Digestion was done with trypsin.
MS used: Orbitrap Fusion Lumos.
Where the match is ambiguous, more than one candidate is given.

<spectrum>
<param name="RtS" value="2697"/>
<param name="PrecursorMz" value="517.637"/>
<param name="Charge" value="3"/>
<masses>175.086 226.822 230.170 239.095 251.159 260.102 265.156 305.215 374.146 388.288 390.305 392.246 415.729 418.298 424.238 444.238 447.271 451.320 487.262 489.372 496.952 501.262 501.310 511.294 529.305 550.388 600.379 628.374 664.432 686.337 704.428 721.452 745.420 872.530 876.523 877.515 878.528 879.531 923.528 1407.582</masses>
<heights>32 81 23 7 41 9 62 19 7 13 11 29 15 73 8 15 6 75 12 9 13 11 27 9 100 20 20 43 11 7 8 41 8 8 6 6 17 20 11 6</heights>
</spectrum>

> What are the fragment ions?
  529.305 b(2)
  451.320 y(1)
  265.156 b(2) 2+
  628.374 b(3)
  721.452 y(4)
  392.246 b(1)
  501.310 a(2)
  550.388 y(2)
  600.379 a(3)
  305.215 cleaved tag
  415.729 b(4) 2+
  444.238 b(5) 2+
  501.262 b(6) 2+
  923.528 y(5)
  664.432 y(3)
  260.102 int. W[+15.9949]G
  511.294 b(2)-H2O
  704.428 y(4)-NH3
  374.146 int. W[+15.9949]GN

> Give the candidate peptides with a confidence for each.
[+304.2071]-SHVW[+15.9949]GNVK[+304.2071] [fairly confident]

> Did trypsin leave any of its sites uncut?
Zero missed sites.

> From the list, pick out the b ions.
b1, b2, b3, b4, b5 and b6.